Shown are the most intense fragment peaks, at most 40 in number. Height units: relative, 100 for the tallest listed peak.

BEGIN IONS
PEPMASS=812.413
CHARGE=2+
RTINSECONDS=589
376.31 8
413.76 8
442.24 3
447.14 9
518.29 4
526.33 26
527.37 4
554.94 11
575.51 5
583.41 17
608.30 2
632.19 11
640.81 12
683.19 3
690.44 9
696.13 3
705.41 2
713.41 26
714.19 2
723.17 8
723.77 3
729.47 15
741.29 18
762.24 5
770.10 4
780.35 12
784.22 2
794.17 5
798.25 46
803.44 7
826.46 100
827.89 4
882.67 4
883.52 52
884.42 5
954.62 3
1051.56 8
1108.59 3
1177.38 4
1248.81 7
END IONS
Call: DEVDGGPAGPPGGAAK[TMT6plex] (99%)
Modifications: a TMT 6/10/11-plex tag on K16
Elemental formula: C66[13C]4H111N18[15N]O25
Theoretical neutral mass: 1622.8103 Da
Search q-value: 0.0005
Organism: Mus musculus
Residues whose order the peaks leave open: D1-E2, P11-G12
Peak labels: 376.31 is y1 | 447.14 is y2 | 518.29 is y3 | 575.51 is y4 | 729.47 is y6 | 826.46 is y7 | 883.52 is y8 | 954.62 is y9 | 1051.56 is y10 | 526.33 is y10²⁺ | 1108.59 is y11 | 554.94 is y11²⁺ | 583.41 is y12²⁺ | 640.81 is y13²⁺ | 690.44 is y14²⁺ | 741.29 is b8 | 798.25 is b9 | 1177.38 is b14 | 723.17 is b8-H2O | 780.35 is b9-H2O | 803.44 is parent-H2O²⁺ | 884.42 is y8 13C

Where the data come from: Organisms in this study: Homo sapiens and Mus musculus. Sample conditions: material: sorted blood reticulocytes; method: TMT multiplexed, SPS-MS3 with FAIMS; fraction: BPRP fraction 04. The proteins underwent trypsin digestion. Fragmentation technique: CID. Fragment m/z values are accurate only to about 0.5.